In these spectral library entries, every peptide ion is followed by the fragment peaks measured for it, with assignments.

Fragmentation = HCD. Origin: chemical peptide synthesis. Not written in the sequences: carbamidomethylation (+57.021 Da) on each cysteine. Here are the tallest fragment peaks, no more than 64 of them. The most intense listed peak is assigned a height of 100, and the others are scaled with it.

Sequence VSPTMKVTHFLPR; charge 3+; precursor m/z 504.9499
110.07 1 Imm-H
120.08 6 Imm-F
129.10 4
136.08 1
147.11 1
159.11 12 a2
171.11 1 PT-28 internal
173.09 1
175.12 1 y1
187.11 12 b2
199.11 2 PT internal
226.12 1
272.17 2 y2
305.11 2
335.20 2 y5^2
352.22 2
362.13 8
384.22 1
385.26 2 y3
398.21 3
410.57 1 y10^3
413.89 1
425.25 2
425.75 15
436.91 4
442.92 100 y11^3
458.25 2 PTMK internal
461.28 3
465.92 3
471.75 1
471.93 22 y12^3
475.27 1
475.59 2
476.22 2
488.21 1
495.27 3
495.77 3
498.26 1
498.60 2
498.94 6 p-18^3
499.29 6
499.61 2
499.80 2
532.32 14 y4
557.31 2 PTMKV internal
564.82 9 y9^2
606.34 2 y10-18^2
615.35 13 y10^2
620.34 7
643.35 1
645.41 1
646.41 2
652.40 1
654.86 4 y11-18^2
663.87 59 y11^2
669.39 2 y5
698.38 2 y12-18^2
702.43 2
703.43 4
707.39 12 y12^2
712.38 2
770.43 4 y6
869.50 4 y7
997.59 1 y8
Confidence: very strong